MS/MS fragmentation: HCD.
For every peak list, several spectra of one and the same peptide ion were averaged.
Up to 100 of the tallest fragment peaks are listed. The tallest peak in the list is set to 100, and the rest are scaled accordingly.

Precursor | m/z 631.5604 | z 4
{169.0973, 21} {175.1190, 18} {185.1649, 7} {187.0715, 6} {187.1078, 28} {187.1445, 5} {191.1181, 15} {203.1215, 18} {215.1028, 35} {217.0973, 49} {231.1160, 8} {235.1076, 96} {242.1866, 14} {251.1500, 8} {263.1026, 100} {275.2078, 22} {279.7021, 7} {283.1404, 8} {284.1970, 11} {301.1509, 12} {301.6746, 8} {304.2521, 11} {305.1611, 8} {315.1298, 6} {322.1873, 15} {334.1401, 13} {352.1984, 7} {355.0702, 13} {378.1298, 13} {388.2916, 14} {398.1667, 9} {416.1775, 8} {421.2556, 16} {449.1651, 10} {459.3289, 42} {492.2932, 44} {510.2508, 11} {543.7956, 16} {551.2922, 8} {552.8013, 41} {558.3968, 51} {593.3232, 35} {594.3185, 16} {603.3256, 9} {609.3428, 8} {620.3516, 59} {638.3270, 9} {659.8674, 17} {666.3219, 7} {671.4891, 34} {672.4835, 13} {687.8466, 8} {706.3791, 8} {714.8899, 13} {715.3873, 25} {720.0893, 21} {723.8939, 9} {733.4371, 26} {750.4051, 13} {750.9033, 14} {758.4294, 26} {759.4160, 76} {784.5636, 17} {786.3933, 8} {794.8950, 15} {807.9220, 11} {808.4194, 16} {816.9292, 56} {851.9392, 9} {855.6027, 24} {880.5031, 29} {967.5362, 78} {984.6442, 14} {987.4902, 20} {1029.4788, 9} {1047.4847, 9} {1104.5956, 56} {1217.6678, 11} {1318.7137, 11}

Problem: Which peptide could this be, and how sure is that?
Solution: M(+15.99)ESSHRFDAQTLHSFIQAVFR
Match probability: 0.98

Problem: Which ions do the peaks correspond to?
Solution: [(175.1190, "y1"), (187.0715, "internal DA"), (217.0973, "internal SF-18"), (235.1076, "internal SF"), (251.1500, "internal LH"), (263.1026, "internal FD"), (283.1404, "internal AQT-18"), (301.1509, "internal AQT"), (305.1611, "y2-17"), (315.1298, "internal DAQ"), (322.1873, "y2"), (334.1401, "internal FDA"), (352.1984, "internal TLH"), (416.1775, "internal DAQT"), (421.2556, "y3"), (492.2932, "y4"), (543.7956, "y9-18^2"), (552.8013, "y9^2"), (603.3256, "y5-17"), (609.3428, "y10^2"), (620.3516, "y5"), (659.8674, "y11^2"), (714.8899, "y12-18^2"), (715.3873, "y12-17^2"), (723.8939, "y12^2"), (733.4371, "y6"), (750.4051, "y13-18^2"), (750.9033, "y13-17^2"), (759.4160, "y13^2"), (807.9220, "y14-18^2"), (808.4194, "y14-17^2"), (816.9292, "y14^2"), (880.5031, "y7"), (967.5362, "y8"), (1104.5956, "y9")]

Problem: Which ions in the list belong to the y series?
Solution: y1, y2, y3, y4, y5, y6, y7, y8, y9, y10, y11, y12, y13 and y14.